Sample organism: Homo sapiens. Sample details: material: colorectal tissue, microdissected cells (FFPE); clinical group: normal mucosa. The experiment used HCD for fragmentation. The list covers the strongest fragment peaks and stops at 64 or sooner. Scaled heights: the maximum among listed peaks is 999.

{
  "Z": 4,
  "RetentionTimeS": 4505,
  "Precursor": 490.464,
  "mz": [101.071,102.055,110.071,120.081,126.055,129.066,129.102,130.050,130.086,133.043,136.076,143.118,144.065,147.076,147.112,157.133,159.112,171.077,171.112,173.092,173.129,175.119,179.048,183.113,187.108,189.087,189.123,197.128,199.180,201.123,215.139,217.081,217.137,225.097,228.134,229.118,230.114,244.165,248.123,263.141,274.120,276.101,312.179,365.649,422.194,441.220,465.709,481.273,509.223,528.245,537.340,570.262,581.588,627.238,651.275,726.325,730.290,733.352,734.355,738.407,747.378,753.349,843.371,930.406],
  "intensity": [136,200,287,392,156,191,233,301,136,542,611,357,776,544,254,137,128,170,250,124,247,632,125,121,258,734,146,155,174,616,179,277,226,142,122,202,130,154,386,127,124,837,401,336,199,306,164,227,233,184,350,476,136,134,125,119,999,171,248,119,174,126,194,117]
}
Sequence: DTC[Carbamidomethyl]SHLEVSSLC[Carbamidomethyl]EEHR - 99%
Mods: carbamidomethylation on C3 and carbamidomethylation on C12 | Chemical formula: C77H123N25O31S2 | Monoisotopic mass: 1957.8258 Da | Share of listed intensity explained: 37% | Bonds covered: 10 of 15 | From protein: Mucin-2 (MUC2, Q02817) | Protein positions: 310-325 | Organism: Homo sapiens | Observed mass: 1957.827 Da | Stretches of unproven order: D1-T2, S4-V8
Assignments:
| m/z | ion |
|---|---|
| 102.055 | E immonium |
| 110.071 | H immonium |
| 133.043 | C(cam) immonium |
| 175.119 | y1 |
| 189.087 | a2 |
| 217.081 | b2 |
| 312.179 | y2 |
| 365.649 | y5++ |
| 422.194 | y6++ |
| 441.220 | y3 |
| 465.709 | y7++ |
| 509.223 | y8++ |
| 528.245 | y13+++ |
| 570.262 | y4 |
| 581.588 | y14+++ |
| 730.290 | y5 |
| 843.371 | y6 |
| 930.406 | y7 |